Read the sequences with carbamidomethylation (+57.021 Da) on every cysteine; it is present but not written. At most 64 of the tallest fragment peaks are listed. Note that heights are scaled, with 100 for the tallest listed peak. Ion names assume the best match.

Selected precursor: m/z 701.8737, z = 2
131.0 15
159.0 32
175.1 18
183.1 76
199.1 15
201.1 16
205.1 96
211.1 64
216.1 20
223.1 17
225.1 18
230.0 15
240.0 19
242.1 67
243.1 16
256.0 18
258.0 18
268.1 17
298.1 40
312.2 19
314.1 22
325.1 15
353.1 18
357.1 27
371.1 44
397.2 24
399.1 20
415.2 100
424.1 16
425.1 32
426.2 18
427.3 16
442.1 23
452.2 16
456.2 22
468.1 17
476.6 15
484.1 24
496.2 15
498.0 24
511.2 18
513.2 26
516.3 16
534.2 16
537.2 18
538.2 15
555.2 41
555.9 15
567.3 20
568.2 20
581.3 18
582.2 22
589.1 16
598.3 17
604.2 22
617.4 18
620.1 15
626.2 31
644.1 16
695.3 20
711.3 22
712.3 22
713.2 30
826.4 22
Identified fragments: 205.1 y(2), 415.2 y(4), 516.3 y(5), 242.1 b(2), 371.1 b(3), 484.1 b(4), 555.2 b(5), 626.2 b(6), 713.2 b(7), 397.2 y(4)-H2O, 225.1 b(2)-NH3, 353.1 b(3)-H2O, 537.2 b(5)-H2O, 695.3 b(7)-H2O, 456.2 a(4), 598.3 a(6)
Best candidate: LQELAASSSTPISV, probability 0.99
Modified residues: none
Calculated monoisotopic mass: 1401.7351 Da
Intensity explained: 36%
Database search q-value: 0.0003
Measured neutral mass: 1401.733 Da
Residues the ladder does not order: L1-Q2, P11-I12, S13-V14

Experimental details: The biological source of the sample is Trichodesmium erythraeum IMS101. Recorded for this sample: strain: IMS101. Proteolytic enzyme: trypsin. Acquisition instrument: Orbitrap Fusion. Low-resolution MS/MS; allow 0.5 m/z on fragment masses.